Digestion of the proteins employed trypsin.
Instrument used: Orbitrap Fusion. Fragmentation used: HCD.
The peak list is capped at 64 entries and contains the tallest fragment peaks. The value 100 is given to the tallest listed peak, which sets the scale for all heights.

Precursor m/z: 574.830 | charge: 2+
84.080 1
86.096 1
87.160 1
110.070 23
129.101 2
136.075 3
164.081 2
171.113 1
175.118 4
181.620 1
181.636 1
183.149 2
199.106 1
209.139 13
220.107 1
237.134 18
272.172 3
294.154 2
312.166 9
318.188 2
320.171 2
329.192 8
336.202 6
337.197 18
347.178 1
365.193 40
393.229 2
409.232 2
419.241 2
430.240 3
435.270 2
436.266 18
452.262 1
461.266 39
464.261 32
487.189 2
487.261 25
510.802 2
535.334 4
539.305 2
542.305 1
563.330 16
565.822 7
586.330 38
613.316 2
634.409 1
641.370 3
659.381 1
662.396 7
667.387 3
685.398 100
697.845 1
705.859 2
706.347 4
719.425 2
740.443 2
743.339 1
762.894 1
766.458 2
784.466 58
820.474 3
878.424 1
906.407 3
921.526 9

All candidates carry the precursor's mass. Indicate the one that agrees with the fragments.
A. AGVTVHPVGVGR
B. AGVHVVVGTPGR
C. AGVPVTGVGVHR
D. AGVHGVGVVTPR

It is B, AGVHVVVGTPGR.

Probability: 99%
Ion assignments: 685.398 (y7) | 784.466 (y8) | 365.193 (b4) | 461.266 (y9++) | 586.330 (y6) | 464.261 (b5) | 487.261 (y5) | 110.070 (immonium H) | 237.134 (VH internal) | 337.197 (a4) | 436.266 (a5) | 563.330 (b6) | 209.139 (VH-CO internal) | 921.526 (y9) | 312.166 (y3-NH3) | 329.192 (y3) | 565.822 (parent-H2O++) | 662.396 (b7) | 336.202 (VHV internal) | 535.334 (a6) | 175.118 (y1) | 667.387 (y7-H2O) | 820.474 (b9) | 430.240 (y4) | 510.802 (y10++) | 719.425 (b8) | 539.305 (y11++) | 435.270 (VHVV internal) | 766.458 (y8-H2O) | 294.154 (GVH internal) | 199.106 (TP internal) | 452.262 (y9-H2O++) | 347.178 (b4-H2O) | 171.113 (TP-CO internal)